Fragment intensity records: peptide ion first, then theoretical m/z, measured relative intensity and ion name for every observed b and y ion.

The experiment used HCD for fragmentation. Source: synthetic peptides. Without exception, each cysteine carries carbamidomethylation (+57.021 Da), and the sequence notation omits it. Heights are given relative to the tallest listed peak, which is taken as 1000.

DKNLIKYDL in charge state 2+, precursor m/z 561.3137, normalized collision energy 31
132.102 (170) = y1
244.129 (710) = b2
247.129 (380) = y2
358.172 (350) = b3
410.192 (180) = y3
438.253 (180) = b7²⁺
471.256 (360) = b4
495.766 (670) = b8²⁺
503.800 (510) = y8²⁺
538.287 (1000) = y4
584.340 (320) = b5
651.371 (570) = y5
712.435 (100) = b6
764.455 (350) = y6
875.499 (160) = b7
878.498 (680) = y7
990.525 (110) = b8

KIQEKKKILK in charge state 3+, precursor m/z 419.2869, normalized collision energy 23
147.113 (177) = y1
260.197 (65) = y2
315.239 (65) = y5²⁺
378.242 (48) = b6²⁺
379.287 (323) = y6²⁺
498.832 (194) = b8²⁺
501.376 (65) = y4
507.837 (210) = y8²⁺
555.374 (452) = b9²⁺
564.379 (1000) = y9²⁺
627.382 (48) = b5
629.471 (81) = y5

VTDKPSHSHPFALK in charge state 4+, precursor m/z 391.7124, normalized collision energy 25
147.113 (130) = y1
201.123 (50) = b2
260.197 (40) = y2
288.181 (300) = y5²⁺
331.234 (50) = y3
356.711 (20) = y6²⁺
400.227 (40) = y7²⁺
416.900 (120) = y11³⁺
455.242 (180) = y12³⁺
468.756 (70) = y8²⁺
478.302 (70) = y4
488.925 (1000) = y13³⁺
495.244 (50) = b9²⁺
512.272 (50) = y9²⁺
560.799 (500) = y10²⁺
575.355 (190) = y5
624.846 (90) = y11²⁺
652.823 (20) = b12²⁺
682.359 (30) = y12²⁺
712.414 (20) = y6
799.446 (30) = y7